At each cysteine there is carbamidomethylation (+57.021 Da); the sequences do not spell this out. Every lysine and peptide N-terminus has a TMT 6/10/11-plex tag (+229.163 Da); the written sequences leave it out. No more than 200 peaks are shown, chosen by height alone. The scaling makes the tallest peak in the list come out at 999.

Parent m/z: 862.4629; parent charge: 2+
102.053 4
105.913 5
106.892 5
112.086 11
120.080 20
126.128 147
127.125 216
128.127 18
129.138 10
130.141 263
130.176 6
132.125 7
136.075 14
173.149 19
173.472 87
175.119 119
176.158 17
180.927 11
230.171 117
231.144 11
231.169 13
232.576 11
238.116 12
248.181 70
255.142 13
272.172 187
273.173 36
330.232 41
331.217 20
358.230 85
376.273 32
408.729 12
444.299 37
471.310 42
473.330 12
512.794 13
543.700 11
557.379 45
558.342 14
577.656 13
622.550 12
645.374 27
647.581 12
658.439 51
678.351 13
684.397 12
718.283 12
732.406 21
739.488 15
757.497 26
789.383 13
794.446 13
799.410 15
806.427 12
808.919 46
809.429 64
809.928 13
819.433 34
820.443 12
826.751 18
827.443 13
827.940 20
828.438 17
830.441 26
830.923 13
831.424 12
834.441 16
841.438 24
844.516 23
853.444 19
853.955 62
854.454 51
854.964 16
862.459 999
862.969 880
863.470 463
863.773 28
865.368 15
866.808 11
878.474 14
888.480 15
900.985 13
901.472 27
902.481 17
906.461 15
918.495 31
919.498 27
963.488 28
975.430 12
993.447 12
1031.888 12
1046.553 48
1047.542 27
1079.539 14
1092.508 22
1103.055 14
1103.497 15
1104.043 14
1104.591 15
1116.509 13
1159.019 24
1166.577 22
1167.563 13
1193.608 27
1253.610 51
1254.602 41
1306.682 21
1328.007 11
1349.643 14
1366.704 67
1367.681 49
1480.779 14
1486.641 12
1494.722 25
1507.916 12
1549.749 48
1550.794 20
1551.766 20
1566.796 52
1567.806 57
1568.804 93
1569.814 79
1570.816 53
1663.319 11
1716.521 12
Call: QISSSSVQFLQDR, 99%
Monoisotopic mass: 1722.9104 Da
Backbone bonds with an ion: 10 of 12
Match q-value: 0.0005
Species: Chlamydomonas reinhardtii
Residues the ladder does not order: L10-D12
Peak annotations: prec++ (862.459), reporter (130.141), reporter (127.125), reporter (126.128), y(1) (175.119), tag ion (230.171), b(1) (358.230), y(12) (1366.704), prec-NH3++ (853.955), y(11) (1253.610), prec-NH3++ M+1 (854.454), b(8) (1046.553), b(2) (471.310), a(1) (330.232), b(6) (819.433), b(7) (918.495), b(7)-NH3 (901.472), b(7) M+1 (919.498), b(4) (645.374), b(9) (1193.608), y(10) (1166.577), b(5) (732.406), imm(F) (120.080), prec-H2O++ (853.444), reporter (128.127), b(7)-NH3 M+1 (902.481), y(12)-NH3 (1349.643), y(9) (1079.539), b(3) (558.342), y(5) (678.351), y(6)-NH3 (789.383), y(6) (806.427), b(6) M+1 (820.443), imm(R-NH3) (112.086), reporter (129.138)

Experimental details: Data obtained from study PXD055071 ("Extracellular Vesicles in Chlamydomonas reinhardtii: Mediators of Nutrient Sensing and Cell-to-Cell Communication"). The specimen is from Chlamydomonas reinhardtii. The sample: material: extracellular vesicles from culture medium. Digestion protease: trypsin. Measured on Orbitrap Fusion (HCD).